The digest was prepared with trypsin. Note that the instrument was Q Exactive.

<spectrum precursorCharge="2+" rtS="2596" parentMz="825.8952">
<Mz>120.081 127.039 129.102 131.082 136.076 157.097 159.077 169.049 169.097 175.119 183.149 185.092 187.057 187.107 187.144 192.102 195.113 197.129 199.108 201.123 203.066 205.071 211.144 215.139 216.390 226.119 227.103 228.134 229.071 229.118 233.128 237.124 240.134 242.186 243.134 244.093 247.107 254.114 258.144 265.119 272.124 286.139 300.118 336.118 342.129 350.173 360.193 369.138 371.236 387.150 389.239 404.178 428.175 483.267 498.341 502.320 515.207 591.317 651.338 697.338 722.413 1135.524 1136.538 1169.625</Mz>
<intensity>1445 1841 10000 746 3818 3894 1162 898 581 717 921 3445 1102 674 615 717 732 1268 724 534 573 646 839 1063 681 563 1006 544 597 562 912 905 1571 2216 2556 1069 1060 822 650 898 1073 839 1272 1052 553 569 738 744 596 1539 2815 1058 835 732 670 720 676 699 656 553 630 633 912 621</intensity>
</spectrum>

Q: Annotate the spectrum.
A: 389.239 is y3 | 502.320 is y4 | 722.413 is y6 | 185.092 is b2 | 272.124 is b3 | 387.150 is b4 | 515.207 is b5 | 243.134 is y2-H2O | 254.114 is b3-H2O | 369.138 is b4-H2O | 157.097 is a2 | 286.139 is internal-LDG | 300.118 is internal-PSD | 336.118 is internal-DGY | 428.175 is internal-PSDQ | 136.076 is Imm-Y

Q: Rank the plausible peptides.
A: SPSDQGELDGYLKEL, secure, 99%